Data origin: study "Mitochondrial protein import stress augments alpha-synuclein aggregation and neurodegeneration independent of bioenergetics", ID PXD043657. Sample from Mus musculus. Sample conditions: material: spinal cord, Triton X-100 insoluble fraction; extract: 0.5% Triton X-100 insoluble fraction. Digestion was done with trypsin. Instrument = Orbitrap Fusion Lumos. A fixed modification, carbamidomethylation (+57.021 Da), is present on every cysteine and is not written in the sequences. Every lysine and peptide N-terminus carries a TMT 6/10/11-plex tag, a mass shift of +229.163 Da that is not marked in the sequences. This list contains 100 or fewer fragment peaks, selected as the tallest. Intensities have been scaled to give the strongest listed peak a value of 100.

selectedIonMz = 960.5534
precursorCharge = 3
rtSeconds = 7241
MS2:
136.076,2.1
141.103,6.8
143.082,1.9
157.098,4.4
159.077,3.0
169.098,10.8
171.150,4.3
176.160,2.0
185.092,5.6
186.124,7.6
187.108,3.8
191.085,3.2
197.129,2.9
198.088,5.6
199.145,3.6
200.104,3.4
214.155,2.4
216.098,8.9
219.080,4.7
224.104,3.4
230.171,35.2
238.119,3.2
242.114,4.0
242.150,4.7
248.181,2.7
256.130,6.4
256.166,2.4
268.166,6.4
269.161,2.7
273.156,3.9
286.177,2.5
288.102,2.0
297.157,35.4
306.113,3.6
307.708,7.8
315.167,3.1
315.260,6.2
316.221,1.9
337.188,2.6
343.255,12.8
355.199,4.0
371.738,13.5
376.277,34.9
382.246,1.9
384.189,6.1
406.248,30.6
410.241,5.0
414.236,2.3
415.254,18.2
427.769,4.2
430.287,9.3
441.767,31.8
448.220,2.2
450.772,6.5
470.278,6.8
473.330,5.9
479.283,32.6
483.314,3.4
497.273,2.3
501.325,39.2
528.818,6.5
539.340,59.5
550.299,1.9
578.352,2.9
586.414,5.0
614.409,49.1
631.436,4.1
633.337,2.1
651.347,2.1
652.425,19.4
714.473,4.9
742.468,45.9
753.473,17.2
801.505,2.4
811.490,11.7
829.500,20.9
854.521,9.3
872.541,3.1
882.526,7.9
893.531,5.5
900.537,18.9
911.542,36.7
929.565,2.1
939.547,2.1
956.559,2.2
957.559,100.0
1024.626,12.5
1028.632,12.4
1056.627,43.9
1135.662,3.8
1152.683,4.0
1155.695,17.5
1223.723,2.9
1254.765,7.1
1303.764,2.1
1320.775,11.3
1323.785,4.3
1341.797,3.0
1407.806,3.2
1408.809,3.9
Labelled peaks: y1 +K at 376.277, y2 +Y at 539.340, y3 +I at 652.425, y4 +T at 753.473, y5 +T at 854.521, y6 +G at 911.542, y7 +L at 1024.626, y8 +Q at 1152.683, y9 +A at 1223.723, y10 +P at 1320.775, y11 +S at 1407.806, b1 +I at 343.255, b2 +S at 430.287, b3 +A at 501.325, b4 +L at 614.409, b5 +Q at 742.468, b6 +S at 829.500, b7 +A at 900.537, b8 +G at 957.559, b9 +V at 1056.627, b10 +V at 1155.695, b11 +V at 1254.765, b12 +S at 1341.797, y6-18 at 893.531, y8-17 at 1135.662, b3-18 at 483.314, b6-18 at 811.490, b7-18 at 882.526, b8-18 at 939.547, b12-18 at 1323.785, a1 at 315.260, a3 at 473.330, a4 at 586.414, a5 at 714.473, a6 at 801.505, a7 at 872.541, a8 at 929.565, a9 at 1028.632, PA-28 internal at 141.103, GV internal at 157.098, SA internal at 159.077, PA internal at 169.098, VV-28 internal at 171.150, SP internal at 185.092, VS internal at 187.108, SM-28 internal at 191.085, QS-18 internal at 198.088, VV internal at 199.145, AQ internal at 200.104, LQ-28 internal at 214.155, QS internal at 216.098, SM internal at 219.080, SPA-18 internal at 238.119, LQ internal at 242.150, SPA internal at 256.130, GVV internal at 256.166, VVS-18 internal at 268.166, VVS internal at 286.177, SMS-18 internal at 288.102, PAQ internal at 297.157, SMS internal at 306.113, SAGV internal at 315.167, SPAQ internal at 384.189, PAQL internal at 410.241, imm. Y at 136.076, whole tag at 230.171, y11 13C at 1408.809
Suggested sequence: ISALQSAGVVVSMSPAQLGTTIYK - confident, 99%
PTMs: only the fixed ones
Formula: C123[13C]8H221N29[15N]2O38S
Theoretical neutral mass: 2878.6244 Da
Mass error: +4.9 ppm
Backbone bonds with an ion: 23 of 23
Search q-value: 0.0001
Source protein: Succinate--CoA ligase [ADP/GDP-forming] subunit alpha, mitochondrial (Suclg1, Q9WUM5)
Observed mass: 2878.638 Da
Order not fixed by the main ion series: none